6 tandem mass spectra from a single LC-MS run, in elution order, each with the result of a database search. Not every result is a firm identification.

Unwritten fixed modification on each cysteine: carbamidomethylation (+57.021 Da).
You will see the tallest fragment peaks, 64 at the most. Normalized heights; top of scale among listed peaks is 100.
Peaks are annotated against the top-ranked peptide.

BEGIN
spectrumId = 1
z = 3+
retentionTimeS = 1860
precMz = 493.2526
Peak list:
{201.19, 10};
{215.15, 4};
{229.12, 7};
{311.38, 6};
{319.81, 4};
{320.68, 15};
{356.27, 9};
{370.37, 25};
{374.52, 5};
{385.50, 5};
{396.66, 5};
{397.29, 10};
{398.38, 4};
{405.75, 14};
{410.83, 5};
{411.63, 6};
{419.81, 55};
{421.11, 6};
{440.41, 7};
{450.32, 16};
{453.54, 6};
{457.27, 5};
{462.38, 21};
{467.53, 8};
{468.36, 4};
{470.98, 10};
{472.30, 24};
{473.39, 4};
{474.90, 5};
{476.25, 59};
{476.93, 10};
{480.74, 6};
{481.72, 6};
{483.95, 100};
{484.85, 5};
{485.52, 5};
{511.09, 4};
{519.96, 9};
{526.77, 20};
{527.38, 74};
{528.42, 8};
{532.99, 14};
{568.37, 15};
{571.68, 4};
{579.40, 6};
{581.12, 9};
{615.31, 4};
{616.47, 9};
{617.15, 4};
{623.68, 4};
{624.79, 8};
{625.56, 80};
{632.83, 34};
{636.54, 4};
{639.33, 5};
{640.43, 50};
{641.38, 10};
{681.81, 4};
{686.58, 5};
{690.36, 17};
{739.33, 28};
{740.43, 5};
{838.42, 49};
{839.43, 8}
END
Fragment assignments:
- y3 +TGK(+6.02), 311.38
- y4 +E, 440.41
- y5 +S, 527.38
- y6 +I, 640.43
- y6(2+), 320.68
- y8(2+) +CV, 450.32
- y10(2+) +HV, 568.37
- y11(2+) +N, 625.56
- y12(2+) +L, 681.81
- b2 +DL, 229.12
- b5 +NHV, 579.40
- b6 +C, 739.33
- b7 +V, 838.42
- b7(2+), 419.81
- b8(2+) +I, 476.25
- b9(2+) +S, 519.96
- y11-H2O(2+), 616.47
- a2, 201.19
- y7(2+) or b6(2+), 370.37
- y5 iso1, 528.42
- y6 iso1, 641.38
- b6 iso1, 740.43
- b7 iso1, 839.43
Candidate: DLNHVCVISETGK(+6.02), 0.99
Formula: C55[13C]6H102N18O22S
Error: +1.5 ppm
Matched intensity: 56%

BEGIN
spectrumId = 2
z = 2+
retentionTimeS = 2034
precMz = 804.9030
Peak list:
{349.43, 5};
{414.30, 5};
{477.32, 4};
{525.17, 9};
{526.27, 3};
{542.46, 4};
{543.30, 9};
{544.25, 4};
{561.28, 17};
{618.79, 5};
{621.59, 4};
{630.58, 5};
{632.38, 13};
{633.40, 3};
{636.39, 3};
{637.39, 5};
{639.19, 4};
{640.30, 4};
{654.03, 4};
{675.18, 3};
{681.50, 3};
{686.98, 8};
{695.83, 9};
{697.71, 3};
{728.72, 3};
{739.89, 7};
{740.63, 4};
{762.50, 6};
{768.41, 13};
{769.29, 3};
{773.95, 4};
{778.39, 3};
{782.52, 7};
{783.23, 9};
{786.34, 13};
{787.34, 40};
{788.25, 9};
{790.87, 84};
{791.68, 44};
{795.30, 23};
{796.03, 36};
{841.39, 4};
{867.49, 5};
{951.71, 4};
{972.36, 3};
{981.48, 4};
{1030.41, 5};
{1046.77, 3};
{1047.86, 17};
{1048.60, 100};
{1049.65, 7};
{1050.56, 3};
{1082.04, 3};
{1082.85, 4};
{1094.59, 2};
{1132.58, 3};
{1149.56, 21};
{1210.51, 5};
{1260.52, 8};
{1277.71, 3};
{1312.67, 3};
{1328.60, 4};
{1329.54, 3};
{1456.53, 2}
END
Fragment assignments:
- y10, 1048.60
- y10(2+), 525.17
- y11 +T, 1149.56
- y12 +Q, 1277.71
- y13(2+) +L, 695.83
- b5, 561.28
- b12, 1312.67
- b14 +GS, 1456.53
- y10-H2O, 1030.41
- y11-NH3, 1132.58
- y12-NH3, 1260.52
- y13-H2O(2+), 686.98
- b5-H2O, 543.30
- b9-NH3, 981.48
- b10-H2O, 1094.59
- precursor-H2O(2+), 796.03
- y10 iso1, 1049.65
Candidate: SMLQTPPDQNLSGSK(+6.02), 0.99
Formula: C60[13C]6H111N19O25S
Error: -0.4 ppm
Matched intensity: 37%

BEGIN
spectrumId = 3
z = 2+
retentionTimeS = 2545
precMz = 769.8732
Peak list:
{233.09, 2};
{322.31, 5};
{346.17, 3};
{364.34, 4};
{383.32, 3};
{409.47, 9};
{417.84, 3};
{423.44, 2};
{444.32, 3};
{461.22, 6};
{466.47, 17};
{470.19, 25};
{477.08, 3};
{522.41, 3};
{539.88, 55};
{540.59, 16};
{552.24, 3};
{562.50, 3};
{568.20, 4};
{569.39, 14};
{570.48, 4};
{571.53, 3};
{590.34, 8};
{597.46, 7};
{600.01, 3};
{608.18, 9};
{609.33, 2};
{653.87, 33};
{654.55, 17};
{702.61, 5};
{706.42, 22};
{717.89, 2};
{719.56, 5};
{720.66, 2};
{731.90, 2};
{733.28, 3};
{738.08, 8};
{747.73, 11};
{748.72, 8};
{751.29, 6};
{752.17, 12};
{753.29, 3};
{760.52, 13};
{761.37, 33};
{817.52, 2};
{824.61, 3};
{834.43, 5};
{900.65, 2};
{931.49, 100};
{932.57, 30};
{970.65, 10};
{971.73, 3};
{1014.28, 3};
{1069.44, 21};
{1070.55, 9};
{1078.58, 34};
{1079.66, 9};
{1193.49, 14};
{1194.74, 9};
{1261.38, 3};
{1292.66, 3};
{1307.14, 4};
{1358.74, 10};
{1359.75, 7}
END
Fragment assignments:
- y3 +SDR(+6.02), 383.32
- y4 +S, 470.19
- y5 +V, 569.39
- y6 +H, 706.42
- y7 +Q, 834.43
- y7(2+), 417.84
- y8 +P, 931.49
- y8(2+), 466.47
- y9 +F, 1078.58
- y9(2+), 539.88
- y10 +D, 1193.49
- y10(2+), 597.46
- y11(2+) +L, 653.87
- y12(2+) +M, 719.56
- b2 +TM, 233.09
- b3 +L, 346.17
- b4 +D, 461.22
- b5 +F, 608.18
- b8 +PQH, 970.65
- b9 +V, 1069.44
- b12 +SSD, 1358.74
- y5-NH3, 552.24
- y7-NH3, 817.52
- b5-H2O, 590.34
- y5 iso1, 570.48
- b5 iso1, 609.33
- y8 iso1, 932.57
- b8 iso1, 971.73
- b9 iso1, 1070.55
- y9 iso1, 1079.66
- b12 iso1, 1359.75
Candidate: TMLDFPQHVSSDR(+6.02), 0.99
Formula: C59[13C]6H101N19O22S
Error: +1.8 ppm
Matched intensity: 70%

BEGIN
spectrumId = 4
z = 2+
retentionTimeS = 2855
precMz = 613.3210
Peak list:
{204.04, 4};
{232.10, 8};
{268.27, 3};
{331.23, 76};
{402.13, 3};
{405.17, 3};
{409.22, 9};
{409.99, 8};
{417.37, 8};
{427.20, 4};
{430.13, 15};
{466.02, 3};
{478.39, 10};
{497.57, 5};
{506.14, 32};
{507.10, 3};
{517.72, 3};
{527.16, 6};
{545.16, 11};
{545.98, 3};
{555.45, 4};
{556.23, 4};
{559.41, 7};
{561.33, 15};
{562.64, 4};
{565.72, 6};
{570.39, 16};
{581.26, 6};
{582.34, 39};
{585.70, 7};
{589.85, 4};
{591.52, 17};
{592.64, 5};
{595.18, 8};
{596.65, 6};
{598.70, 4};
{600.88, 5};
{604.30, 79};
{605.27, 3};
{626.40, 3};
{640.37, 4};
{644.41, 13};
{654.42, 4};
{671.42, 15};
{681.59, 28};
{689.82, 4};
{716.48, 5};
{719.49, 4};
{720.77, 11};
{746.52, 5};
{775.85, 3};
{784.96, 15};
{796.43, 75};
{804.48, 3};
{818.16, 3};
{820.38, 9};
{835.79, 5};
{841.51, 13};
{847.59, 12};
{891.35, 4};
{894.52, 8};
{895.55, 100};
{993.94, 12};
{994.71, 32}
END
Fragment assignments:
- y6, 582.34
- y7 +V, 681.59
- y8 +D, 796.43
- y9 +V, 895.55
- y10 +V, 994.71
- b2 +CA, 232.10
- b3 +V, 331.23
- b4 +V, 430.13
- b5 +D, 545.16
- b6 +V, 644.41
- b5-H2O, 527.16
- b6-H2O, 626.40
- a2, 204.04
- precursor-H2O(2+), 604.30
- b5 iso1, 545.98
Candidate: CAVVDVPFGGAK(+6.02), 0.85 / none of these, 0.15
Formula: C48[13C]6H86N14O16S
Error: +0.5 ppm
Matched intensity: 58%

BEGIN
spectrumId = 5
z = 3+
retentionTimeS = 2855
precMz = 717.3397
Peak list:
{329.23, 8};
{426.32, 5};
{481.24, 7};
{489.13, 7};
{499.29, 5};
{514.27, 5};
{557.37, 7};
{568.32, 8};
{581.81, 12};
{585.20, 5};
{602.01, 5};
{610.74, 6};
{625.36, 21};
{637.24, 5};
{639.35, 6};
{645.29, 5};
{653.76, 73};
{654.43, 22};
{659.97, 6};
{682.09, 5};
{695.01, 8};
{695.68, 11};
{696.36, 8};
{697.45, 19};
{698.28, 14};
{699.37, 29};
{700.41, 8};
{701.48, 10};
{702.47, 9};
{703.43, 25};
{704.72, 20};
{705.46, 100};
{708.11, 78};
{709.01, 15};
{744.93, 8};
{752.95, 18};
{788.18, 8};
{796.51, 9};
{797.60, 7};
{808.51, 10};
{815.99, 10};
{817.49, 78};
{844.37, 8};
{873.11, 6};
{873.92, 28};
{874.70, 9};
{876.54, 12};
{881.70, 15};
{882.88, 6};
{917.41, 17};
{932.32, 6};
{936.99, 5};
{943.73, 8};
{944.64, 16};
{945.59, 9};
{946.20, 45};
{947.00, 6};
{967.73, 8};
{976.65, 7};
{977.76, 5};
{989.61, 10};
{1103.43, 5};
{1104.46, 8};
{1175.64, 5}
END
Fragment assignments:
- y9(2+), 581.81
- y10(2+) +S, 625.36
- y11(2+) +G, 653.76
- y12(2+) +V, 703.43
- y13(2+) +V, 752.95
- y14(2+) +E, 817.49
- y15(2+) +I, 873.92
- y16(2+) +S, 917.41
- y17(2+) +G, 946.20
- y18(2+) +S, 989.61
- b9, 844.37
- y5-NH3, 637.24
- y14-H2O(2+), 808.51
- b6-H2O, 499.29
- b12-H2O(2+), 514.27
Candidate: DGSGSIEVVGSGQWHNINCK(+6.02), 0.99
Formula: C83[13C]6H138N28O32S
Error: +0.9 ppm
Matched intensity: 37%

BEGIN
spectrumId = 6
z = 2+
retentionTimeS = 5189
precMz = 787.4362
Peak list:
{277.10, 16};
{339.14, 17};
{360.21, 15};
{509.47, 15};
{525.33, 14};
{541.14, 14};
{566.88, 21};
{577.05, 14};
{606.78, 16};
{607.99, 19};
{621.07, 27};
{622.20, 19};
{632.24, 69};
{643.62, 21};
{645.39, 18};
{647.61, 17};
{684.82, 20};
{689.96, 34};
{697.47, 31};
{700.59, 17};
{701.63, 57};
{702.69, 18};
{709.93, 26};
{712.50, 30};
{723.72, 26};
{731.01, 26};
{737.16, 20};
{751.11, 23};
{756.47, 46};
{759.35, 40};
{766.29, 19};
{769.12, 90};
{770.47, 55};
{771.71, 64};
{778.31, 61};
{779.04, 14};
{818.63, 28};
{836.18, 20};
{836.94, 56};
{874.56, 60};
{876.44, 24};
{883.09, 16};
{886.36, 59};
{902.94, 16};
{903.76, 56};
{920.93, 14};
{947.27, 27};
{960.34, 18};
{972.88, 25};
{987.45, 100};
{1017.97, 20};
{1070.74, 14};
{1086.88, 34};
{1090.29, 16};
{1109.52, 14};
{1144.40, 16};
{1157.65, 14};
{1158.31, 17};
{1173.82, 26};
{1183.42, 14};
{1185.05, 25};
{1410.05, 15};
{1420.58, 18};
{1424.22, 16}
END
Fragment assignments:
- y6, 632.24
- y8 +NQ, 874.56
- y9 +L, 987.45
- y10 +V, 1086.88
- y11 +S, 1173.82
- y14(2+) +EGL, 737.16
- b7, 700.59
- precursor-H2O(2+), 778.31
Candidate: TEGLSVLNQAMAVIK, 0.50 / YGGLK(+6.02)TPTQLEGAAR(+6.02), 0.05 / none of these, 0.45
Different peptides fit this precursor.

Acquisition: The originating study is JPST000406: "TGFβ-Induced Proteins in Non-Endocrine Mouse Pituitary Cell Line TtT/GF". Sample: Mus musculus. Cleavage enzyme: trypsin. The experiment used LTQ Orbitrap as its mass spectrometer. Expect fragment mass errors of up to 0.5 m/z.